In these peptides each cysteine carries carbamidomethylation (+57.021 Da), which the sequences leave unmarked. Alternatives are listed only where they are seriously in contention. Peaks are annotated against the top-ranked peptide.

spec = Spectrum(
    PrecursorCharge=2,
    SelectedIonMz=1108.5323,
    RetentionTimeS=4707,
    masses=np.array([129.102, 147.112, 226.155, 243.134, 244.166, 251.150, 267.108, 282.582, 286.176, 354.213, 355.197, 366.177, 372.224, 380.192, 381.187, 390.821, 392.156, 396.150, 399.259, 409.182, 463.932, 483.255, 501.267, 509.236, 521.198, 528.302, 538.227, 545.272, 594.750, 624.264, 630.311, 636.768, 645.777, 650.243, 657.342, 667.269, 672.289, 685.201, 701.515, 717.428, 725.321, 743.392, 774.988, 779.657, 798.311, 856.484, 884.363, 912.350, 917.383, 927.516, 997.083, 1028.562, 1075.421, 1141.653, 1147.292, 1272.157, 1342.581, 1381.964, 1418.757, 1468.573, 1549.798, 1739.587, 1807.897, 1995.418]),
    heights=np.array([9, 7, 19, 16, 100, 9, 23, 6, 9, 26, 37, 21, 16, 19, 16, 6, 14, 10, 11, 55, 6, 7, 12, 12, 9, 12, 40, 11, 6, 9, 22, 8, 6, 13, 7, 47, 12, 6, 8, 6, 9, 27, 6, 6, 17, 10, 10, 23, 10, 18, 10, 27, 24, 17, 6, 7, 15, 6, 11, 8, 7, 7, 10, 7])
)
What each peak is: 147.112 -> y(1) +K | 244.166 -> y(2) +P | 372.224 -> y(3) +Q | 501.267 -> y(4) +E | 630.311 -> y(5) +E | 743.392 -> y(6) +I | 856.484 -> y(7) +I | 927.516 -> y(8) +A | 1028.562 -> y(9) +T | 1141.653 -> y(10) +I | 1418.757 -> y(12) +NY | 1549.798 -> y(13) +M | 1807.897 -> y(15) +EE | 409.182 -> b(3) +(carb)-DLH | 538.227 -> b(4) +E | 667.269 -> b(5) +E | 798.311 -> b(6) +M | 912.350 -> b(7) +N | 1075.421 -> b(8) +Y | 594.750 -> b(9) 2+ +I | 129.102 -> y(1)-H2O | 226.155 -> y(2)-H2O | 354.213 -> y(3)-H2O | 355.197 -> y(3)-NH3 | 483.255 -> y(4)-H2O | 636.768 -> b(10)-NH3 2+ | 1342.581 -> b(11)-H2O | 672.289 -> b(11)-NH3 2+ | 381.187 -> a(3) | 884.363 -> a(7) | 243.134 -> IE internal | 251.150 -> LH internal | 267.108 -> HE internal | 286.176 -> ITA internal | 380.192 -> LHE internal | 396.150 -> HEE internal | 399.259 -> ITAI internal | 509.236 -> LHEE internal
What it could be: {"(carb)-DLHEEMNYITAIIEEQPK": 0.99}
Formula: C96H150N24O34S
Calculated monoisotopic mass: 2215.0467 Da
Error: +1.5 ppm
Share of listed intensity explained: 77%
Bond coverage: 15 of 17
Source protein: Protein farnesyltransferase/geranylgeranyltransferase type-1 subunit alpha (FNTA, P49354)
Taxon: Homo sapiens
Neutral mass: 2215.050 Da
Order not fixed by the main ion series: D1-H3

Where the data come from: In terms of species, the sample is from Homo sapiens. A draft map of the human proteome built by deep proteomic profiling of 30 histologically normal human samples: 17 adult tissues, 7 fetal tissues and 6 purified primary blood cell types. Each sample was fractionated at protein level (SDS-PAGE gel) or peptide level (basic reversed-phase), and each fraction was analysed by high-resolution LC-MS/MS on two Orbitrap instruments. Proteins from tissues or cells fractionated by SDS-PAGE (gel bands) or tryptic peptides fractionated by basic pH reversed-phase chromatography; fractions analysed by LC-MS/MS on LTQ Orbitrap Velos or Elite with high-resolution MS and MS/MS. The sample: clinical group: histologically normal; time: adult; material: CD4+ T cells; extract: basic reversed-phase peptide fractionation; method: basic reversed-phase fractionation, LTQ Orbitrap Elite; fraction: 07. Digested with trypsin. Peptides were fragmented with HCD.